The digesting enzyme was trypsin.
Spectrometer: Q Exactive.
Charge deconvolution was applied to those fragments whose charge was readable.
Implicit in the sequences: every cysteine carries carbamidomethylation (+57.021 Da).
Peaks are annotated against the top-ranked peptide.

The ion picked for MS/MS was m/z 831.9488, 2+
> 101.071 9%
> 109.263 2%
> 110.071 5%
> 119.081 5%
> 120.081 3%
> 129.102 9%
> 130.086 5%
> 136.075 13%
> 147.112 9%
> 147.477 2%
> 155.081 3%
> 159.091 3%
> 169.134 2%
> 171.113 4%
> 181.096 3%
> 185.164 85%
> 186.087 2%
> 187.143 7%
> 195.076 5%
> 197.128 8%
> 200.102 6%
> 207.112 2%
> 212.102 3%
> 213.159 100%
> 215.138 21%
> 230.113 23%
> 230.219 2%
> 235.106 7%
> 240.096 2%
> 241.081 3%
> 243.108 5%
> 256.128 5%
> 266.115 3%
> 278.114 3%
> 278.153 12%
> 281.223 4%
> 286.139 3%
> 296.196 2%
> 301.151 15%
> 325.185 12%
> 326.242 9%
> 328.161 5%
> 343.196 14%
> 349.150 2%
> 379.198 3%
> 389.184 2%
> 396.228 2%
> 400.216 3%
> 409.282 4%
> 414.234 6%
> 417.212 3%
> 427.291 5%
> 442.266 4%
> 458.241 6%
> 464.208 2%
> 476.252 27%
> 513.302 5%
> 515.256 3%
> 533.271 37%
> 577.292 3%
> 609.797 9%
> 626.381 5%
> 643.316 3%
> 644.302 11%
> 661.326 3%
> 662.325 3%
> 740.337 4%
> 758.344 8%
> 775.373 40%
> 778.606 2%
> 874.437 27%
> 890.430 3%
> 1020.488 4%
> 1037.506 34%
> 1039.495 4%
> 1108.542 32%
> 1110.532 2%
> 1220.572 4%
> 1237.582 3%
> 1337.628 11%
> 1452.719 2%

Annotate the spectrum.
* 147.112 = y1 +K
* 278.153 = y2 +M
* 379.198 = y3 +T
* 476.252 = y4 +P
* 533.271 = y5 +G
* 661.326 = y6 +Q
* 775.373 = y7 +N
* 874.437 = y8 +V
* 1037.506 = y9 +Y
* 1108.542 = y10 +A
* 1337.628 = y12 +TQ
* 213.159 = b2 +LV
* 326.242 = b3 +I
* 427.291 = b4 +T
* 626.381 = b6 +QA
* 129.102 = y1-H2O
* 130.086 = y1-NH3
* 458.241 = y4-H2O
* 515.256 = y5-H2O
* 643.316 = y6-H2O
* 644.302 = y6-NH3
* 758.344 = y7-NH3
* 1020.488 = y9-NH3
* 609.797 = y11-H2O++
* 409.282 = b4-H2O
* 185.164 = a2
* 155.081 = internal GP
* 186.087 = internal QG
* 187.143 = internal IT-CO
* 197.128 = internal IT-H2O
* 200.102 = internal QA
* 207.112 = internal AY-CO
* 212.102 = internal TQ-H2O
* 215.138 = internal IT
* 230.113 = internal TQ
* 235.106 = internal AY
* 243.108 = internal NQ
* 256.128 = internal GPT
* 301.151 = internal TQA
* 325.185 = internal ITQ-H2O
* 343.196 = internal ITQ
* 414.234 = internal ITQA
* 442.266 = internal VITQ
* 101.071 = immonium Q
* 136.075 = immonium Y

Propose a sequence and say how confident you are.
LVITQAYVNQGPTMK
ID confidence: 99%